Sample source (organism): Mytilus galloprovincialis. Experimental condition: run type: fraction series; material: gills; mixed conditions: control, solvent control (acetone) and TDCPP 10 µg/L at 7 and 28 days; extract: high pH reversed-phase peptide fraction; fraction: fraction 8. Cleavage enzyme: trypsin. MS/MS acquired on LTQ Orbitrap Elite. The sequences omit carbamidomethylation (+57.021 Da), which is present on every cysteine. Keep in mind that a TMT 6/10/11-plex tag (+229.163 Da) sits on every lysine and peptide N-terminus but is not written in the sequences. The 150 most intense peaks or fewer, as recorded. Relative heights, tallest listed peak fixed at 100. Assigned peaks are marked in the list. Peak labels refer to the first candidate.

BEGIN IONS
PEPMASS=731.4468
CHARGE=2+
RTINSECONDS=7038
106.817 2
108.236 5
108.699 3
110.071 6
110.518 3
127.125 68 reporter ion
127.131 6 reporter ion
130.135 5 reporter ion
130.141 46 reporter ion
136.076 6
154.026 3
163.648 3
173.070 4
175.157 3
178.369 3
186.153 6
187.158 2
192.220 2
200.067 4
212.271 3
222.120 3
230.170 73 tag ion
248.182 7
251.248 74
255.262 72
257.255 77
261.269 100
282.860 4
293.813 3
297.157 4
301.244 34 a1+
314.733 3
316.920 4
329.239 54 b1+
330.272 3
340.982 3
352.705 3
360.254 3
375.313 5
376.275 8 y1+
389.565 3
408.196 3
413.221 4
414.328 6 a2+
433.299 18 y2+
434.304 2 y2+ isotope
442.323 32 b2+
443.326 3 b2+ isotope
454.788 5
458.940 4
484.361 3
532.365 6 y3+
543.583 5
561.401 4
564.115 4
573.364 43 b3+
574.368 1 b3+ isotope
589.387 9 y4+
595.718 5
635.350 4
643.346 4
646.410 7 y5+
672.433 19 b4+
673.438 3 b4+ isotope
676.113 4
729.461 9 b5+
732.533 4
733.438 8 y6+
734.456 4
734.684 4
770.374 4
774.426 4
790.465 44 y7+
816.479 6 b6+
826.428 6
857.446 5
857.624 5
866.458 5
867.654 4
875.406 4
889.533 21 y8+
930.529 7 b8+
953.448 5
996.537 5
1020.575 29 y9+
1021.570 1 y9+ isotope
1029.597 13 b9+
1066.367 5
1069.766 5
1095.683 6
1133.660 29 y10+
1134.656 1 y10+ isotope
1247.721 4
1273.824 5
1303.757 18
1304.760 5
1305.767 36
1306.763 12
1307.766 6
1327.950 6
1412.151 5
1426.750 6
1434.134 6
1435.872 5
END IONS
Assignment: VIMVGSGGVGK
Certainty: 0.99
Could also be: -
Error: -0.0 ppm; Intensity explained: 48%; Bonds covered: 10 of 10; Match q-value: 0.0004; Protein match: small monomeric GTPase (MGAL_10B004323, A0A8B6BL53); Taxon: Mytilus galloprovincialis; Observed mass: 1460.879 Da; Order not fixed by the main ion series: none